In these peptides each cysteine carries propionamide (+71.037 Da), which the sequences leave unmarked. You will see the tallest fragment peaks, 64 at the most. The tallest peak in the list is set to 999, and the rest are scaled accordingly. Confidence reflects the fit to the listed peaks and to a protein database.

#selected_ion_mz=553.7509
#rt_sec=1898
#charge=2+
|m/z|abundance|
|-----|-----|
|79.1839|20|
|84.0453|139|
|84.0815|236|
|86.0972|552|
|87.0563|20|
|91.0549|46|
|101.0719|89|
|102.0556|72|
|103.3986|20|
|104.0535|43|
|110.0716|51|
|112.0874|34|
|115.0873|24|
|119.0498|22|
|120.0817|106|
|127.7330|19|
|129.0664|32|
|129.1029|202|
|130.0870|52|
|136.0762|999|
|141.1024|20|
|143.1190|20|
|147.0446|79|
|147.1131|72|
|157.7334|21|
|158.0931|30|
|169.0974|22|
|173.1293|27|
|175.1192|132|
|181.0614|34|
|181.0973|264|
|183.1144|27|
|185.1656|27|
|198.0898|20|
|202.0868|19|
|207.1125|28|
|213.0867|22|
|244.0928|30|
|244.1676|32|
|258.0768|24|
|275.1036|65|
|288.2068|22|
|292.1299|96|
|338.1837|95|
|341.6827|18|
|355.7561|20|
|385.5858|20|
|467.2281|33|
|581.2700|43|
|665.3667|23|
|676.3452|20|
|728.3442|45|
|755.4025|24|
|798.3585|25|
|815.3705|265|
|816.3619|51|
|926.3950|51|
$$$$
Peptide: YQSFNEYR
Posterior probability: 99%
Intensity explained: 50% | Organism: Homo sapiens
Labelled peaks: {"175.1192": "y1", "338.1837": "y2", "467.2281": "y3", "581.2700": "y4", "728.3442": "y5", "815.3705": "y6", "292.1299": "b2", "158.0931": "y1-NH3", "926.3950": "y7-NH3", "275.1036": "b2-NH3", "244.0928": "internal-NE", "84.0453": "E-H2O immonium", "87.0563": "N immonium", "101.0719": "Q immonium", "102.0556": "E immonium", "112.0874": "R-NH3 immonium", "120.0817": "F immonium", "136.0762": "Y immonium"}

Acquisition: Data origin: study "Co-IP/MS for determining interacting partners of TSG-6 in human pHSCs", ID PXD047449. The specimen is from Homo sapiens. Sample details: material: primary hepatic stellate cells; treatment: vehicle (PBS); time: 1 h; extract: anti-His tag co-immunoprecipitation. The enzyme used for digestion was trypsin. The peptide ions were fragmented by HCD; the mass spectrometer was Orbitrap Fusion.